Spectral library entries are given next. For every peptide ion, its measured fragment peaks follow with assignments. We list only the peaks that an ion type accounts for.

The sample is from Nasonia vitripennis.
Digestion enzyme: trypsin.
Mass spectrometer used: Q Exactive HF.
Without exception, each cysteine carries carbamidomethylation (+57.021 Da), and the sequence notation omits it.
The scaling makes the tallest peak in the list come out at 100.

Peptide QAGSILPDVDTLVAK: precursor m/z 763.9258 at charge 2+
129.10 8 y1-H2O
130.09 5 y1-NH3
147.11 9 y1
172.11 13 a2
182.09 5 b2-H2O
183.08 6 b2-NH3
199.18 4 internal IL-CO
200.10 14 b2
200.14 2 y2-H2O
201.12 18 y2-NH3
216.10 1 internal AGS
218.15 9 y2
227.17 2 internal IL
239.11 2 b3-H2O
240.10 3 b3-NH3
257.12 5 b3
312.16 5 internal PDV
317.22 5 y3
326.14 10 b4-H2O
327.13 14 b4-NH3
329.18 4 internal AGSI
330.17 1 internal DTL
344.16 12 b4
427.18 11 internal PDVD
430.30 4 y4
439.23 16 b5-H2O
440.21 15 b5-NH3
457.24 7 b5
479.26 8 y9++
542.32 4 a6
552.31 10 b6-H2O
570.32 5 b6
641.31 12 internal PDVDTL
646.37 5 y6
745.45 9 y7
754.92 21 parent-H2O++
957.52 100 y9
1070.61 34 y10
1079.53 4 b11-H2O
1183.69 8 y11
1192.61 5 b12-H2O
1270.73 4 y12
1291.68 2 b13-H2O
1327.75 12 y13
1398.77 1 y14
Confidence in the match: confident, 99%

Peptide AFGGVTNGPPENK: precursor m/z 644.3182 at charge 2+
102.06 6 immonium E
120.08 70 immonium F
129.10 85 y1-H2O
130.09 15 y1-NH3
147.11 32 y1
157.10 5 internal GV
173.13 7 internal VT-CO
191.12 100 a2
201.12 17 internal VT
214.12 17 internal GGV
219.11 29 b2
244.13 5 y2-NH3
261.16 19 y2
262.12 5 internal FGG
276.14 6 b3
315.16 6 internal VTN
333.16 18 b4
487.25 5 y4
584.30 44 y5
641.33 36 y6
755.36 28 y7
839.39 6 y8-NH3
856.41 72 y8
955.48 8 y9
1012.51 8 y10
1052.51 8 y11-NH3
1069.53 61 y11
Confidence in the match: confident, 99%

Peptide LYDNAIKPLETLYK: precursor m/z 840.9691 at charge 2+
129.10 83 y1-H2O
130.09 29 y1-NH3
136.08 75 immonium Y
147.11 48 y1
249.16 55 a2
277.15 15 b2
299.17 12 internal NAI
301.11 16 internal DNA
310.18 50 y2
392.18 14 b3
414.20 16 internal DNAI
464.18 13 internal YDNA
524.31 19 y4
549.27 12 a5
560.24 19 b5-NH3
577.26 39 b5
673.32 17 b6-NH3
690.34 15 b6
702.89 28 y12++
784.42 21 y13++
831.95 9 parent-H2O++
832.46 22 parent-NH3++
845.48 13 y7-H2O
863.49 100 y7
991.59 52 y8
1104.67 32 y9
1175.71 14 y10
1258.67 10 b11
1371.76 13 b12
1404.77 15 y12
Confidence in the match: probable, 90%

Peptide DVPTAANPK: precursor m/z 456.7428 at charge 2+
70.07 54 immonium P
72.08 6 immonium V
74.06 1 immonium T
84.08 4 immonium K-NH3
88.04 1 a1
115.09 7 internal AA-CO
129.10 10 y1-H2O
130.09 1 y1-NH3
143.08 6 internal AA
147.11 5 y1
171.11 12 internal PT-CO
173.09 1 internal TA
187.11 70 a2
199.11 11 internal PT
215.10 12 b2
226.15 3 y2-H2O
244.16 12 y2
340.69 1 y7-H2O++
341.18 4 y3-NH3
349.69 100 y7++
358.21 3 y3
429.25 4 y4
500.28 28 y5
601.33 35 y6
680.37 1 y7-H2O
698.38 22 y7
Confidence in the match: confident, 99%